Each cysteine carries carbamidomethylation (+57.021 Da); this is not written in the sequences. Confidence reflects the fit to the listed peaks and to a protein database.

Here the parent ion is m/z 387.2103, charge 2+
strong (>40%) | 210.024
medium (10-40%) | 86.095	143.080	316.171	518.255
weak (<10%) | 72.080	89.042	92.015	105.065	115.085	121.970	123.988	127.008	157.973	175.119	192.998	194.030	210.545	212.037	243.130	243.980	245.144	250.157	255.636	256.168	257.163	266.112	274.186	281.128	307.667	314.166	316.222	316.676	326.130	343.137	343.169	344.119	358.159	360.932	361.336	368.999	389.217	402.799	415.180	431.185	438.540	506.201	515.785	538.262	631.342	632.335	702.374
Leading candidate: AAIEDVR - fairly high
Modified residues: none | Molecular formula: C32H56N10O12 | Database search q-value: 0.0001 | Neutral mass: 772.406 Da
Fragment ions:
72.08,immonium V
86.10,immonium L/I
115.09,a_2+
143.08,b_2+
175.12,y_1+
256.17,b_3+
257.16,y_2-NH3+
274.19,y_2+
316.17,y_5++
358.16,int. IED
389.22,y_3+
518.26,y_4+
631.34,y_5+
702.37,y_6+

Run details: Derived from Haloferax mediterranei ATCC 33500. Recorded for this sample: strain: R-4 (ATCC 33500); material: membrane fraction (detergent micelles); genotype: wild type; treatment: anaerobic with 50 mM nitrate (denitrifying); time: 6 days anaerobic incubation; medium: 20% salt water with 0.5% yeast extract; extract: Triton X-100 solubilised membrane proteins; method: reversed-phase peptide LC, positive ESI QTOF, Auto MS/MS. Proteolysis was carried out with trypsin. Ion dissociation was performed by CID.